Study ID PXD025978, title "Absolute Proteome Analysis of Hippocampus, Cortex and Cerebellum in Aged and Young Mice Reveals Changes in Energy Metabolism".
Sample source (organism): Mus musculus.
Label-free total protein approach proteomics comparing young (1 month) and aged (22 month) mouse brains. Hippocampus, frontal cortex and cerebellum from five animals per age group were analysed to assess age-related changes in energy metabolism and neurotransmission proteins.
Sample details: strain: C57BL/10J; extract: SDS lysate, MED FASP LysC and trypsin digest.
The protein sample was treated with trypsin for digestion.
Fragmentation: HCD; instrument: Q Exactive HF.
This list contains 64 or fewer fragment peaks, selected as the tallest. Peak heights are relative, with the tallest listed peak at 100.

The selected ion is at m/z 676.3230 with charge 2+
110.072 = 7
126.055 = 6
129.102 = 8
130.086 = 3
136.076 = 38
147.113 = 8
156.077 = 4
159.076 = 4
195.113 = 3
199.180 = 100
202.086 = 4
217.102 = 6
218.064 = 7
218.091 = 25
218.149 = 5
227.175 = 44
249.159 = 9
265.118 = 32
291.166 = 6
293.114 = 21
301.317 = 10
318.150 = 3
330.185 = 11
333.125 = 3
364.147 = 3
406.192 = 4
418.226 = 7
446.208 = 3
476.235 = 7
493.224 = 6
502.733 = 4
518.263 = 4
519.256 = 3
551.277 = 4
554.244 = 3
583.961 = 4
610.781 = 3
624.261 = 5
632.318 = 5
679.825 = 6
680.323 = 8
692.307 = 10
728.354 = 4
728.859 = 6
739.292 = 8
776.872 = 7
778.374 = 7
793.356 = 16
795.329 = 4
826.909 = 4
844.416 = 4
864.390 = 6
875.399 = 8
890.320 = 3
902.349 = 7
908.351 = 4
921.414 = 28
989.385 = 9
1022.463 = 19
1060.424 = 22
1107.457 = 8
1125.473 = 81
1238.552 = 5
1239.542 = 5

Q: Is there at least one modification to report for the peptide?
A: None.

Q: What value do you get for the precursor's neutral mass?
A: Multiplying (m/z − 1.00728) by 2 gives a neutral mass of 1350.631 Da.

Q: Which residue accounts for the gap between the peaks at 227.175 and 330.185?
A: The residue mass of cysteine (C) is 103.009, which matches the gap of 103.010.

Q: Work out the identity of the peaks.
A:
* 147.113 = y1 +K
* 218.149 = y2 +A
* 476.235 = y4 +EE
* 692.307 = y6 +SE
* 793.356 = y7 +T
* 864.390 = y8 +A
* 921.414 = y9 +G
* 1022.463 = y10 +T
* 1125.473 = y11 +C
* 1238.552 = y12 +I
* 227.175 = b2 +II
* 330.185 = b3 +C
* 129.102 = y1-H2O
* 130.086 = y1-NH3
* 502.733 = y10-H2O 2+
* 1107.457 = y11-H2O
* 610.781 = y12-H2O 2+
* 199.180 = a2
* 159.076 = int TG
* 217.102 = int IC
* 318.150 = int ICT
* 333.125 = int CTGA

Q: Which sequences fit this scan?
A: IICTGATSEEEAK, probability 0.99
Further peaks fit a co-eluting peptide: YEASYDMSDSGK (2+, m/z 676.77): y3 291.166, b2 293.114, y4 406.192, y5 493.224, y6 624.261, y7 739.292, y8 902.349, y9 989.385, y10 1060.424